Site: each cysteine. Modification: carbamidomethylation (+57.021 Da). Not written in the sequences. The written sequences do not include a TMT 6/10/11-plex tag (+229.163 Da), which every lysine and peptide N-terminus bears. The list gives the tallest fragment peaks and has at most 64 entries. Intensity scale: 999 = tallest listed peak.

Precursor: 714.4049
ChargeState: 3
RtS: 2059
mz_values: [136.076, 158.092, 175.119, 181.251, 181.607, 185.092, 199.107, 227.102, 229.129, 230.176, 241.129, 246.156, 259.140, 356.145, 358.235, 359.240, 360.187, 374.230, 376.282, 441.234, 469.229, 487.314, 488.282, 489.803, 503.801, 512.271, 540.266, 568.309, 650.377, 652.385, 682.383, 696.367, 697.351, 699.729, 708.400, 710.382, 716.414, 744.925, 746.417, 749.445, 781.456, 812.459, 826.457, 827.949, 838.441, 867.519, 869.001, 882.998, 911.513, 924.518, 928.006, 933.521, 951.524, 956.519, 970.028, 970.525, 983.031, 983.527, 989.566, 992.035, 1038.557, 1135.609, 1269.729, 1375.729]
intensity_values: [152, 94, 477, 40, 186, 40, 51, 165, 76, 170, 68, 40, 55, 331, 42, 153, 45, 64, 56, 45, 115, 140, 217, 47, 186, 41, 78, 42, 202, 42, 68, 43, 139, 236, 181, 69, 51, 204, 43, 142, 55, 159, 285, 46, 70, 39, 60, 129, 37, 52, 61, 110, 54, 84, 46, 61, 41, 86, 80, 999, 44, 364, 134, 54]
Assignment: GSLYVTRPSLQGYITTR
Certainty: near certain, 99%
Elemental formula: C93[13C]4H158N25[15N]O28; Precursor error: +4.0 ppm; Explained intensity: 46%; Bond coverage: 15 of 16; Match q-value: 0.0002; From protein: Quinone oxidoreductase 1 (qorA, P28304); Residues: 257-273; Taxon: Escherichia coli; Residues whose order the peaks leave open: T6-R7
Fragment assignments:
mz,ion
136.08,Y immonium
158.09,y1-NH3
175.12,y1
185.09,int(PS)
259.14,y2-NH3
360.19,y3-NH3
374.23,b2
487.31,b3
503.80,b7 2+
568.31,y10 2+
650.38,b4
652.39,b10 2+
708.40,prec-H2O 3+
710.38,y6
716.41,b11 2+
744.93,b12 2+
746.42,y13 2+
749.45,b5
826.46,b13 2+
827.95,y14 2+
838.44,y7
883.00,b14 2+
924.52,b15-H2O 2+
928.01,y16 2+
933.52,b15 2+
951.52,y8
989.57,b7-NH3
1038.56,y9
1135.61,y10
1375.73,y12-NH3

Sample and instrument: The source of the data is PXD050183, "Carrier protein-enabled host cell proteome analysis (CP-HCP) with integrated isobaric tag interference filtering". Organism of origin: Escherichia coli. Conditions of this sample: strain: DH5-alpha; material: cell lysate digest; medium: LB broth. For digestion, trypsin was used. The peptide ions were fragmented by HCD; the mass spectrometer was Orbitrap Fusion.